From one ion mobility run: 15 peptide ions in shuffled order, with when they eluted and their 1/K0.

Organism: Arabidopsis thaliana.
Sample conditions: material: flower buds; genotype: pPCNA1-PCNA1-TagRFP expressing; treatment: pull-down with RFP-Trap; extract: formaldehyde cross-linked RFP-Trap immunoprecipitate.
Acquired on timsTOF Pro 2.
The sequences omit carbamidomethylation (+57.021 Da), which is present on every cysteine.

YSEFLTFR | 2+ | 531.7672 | 50.4 min | 0.847
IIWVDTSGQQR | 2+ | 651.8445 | 35.8 min | 0.931
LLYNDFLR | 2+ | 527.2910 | 55.6 min | 0.876
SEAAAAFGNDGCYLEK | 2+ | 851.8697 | 33.7 min | 1.048
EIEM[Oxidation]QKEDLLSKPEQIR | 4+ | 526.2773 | 27.2 min | 0.846
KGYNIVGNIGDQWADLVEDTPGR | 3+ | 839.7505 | 70.6 min | 0.934
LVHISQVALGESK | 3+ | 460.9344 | 32.7 min | 0.761
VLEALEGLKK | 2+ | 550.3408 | 34.2 min | 0.888
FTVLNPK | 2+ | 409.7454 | 28.0 min | 0.783
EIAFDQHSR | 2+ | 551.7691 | 15.9 min | 0.865
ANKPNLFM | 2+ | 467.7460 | 37.2 min | 0.792
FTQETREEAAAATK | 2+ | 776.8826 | 12.3 min | 1.041
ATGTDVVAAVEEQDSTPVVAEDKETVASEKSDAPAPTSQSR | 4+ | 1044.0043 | 42.7 min | 1.025
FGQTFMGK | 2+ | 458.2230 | 26.1 min | 0.820
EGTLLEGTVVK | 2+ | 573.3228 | 37.3 min | 0.876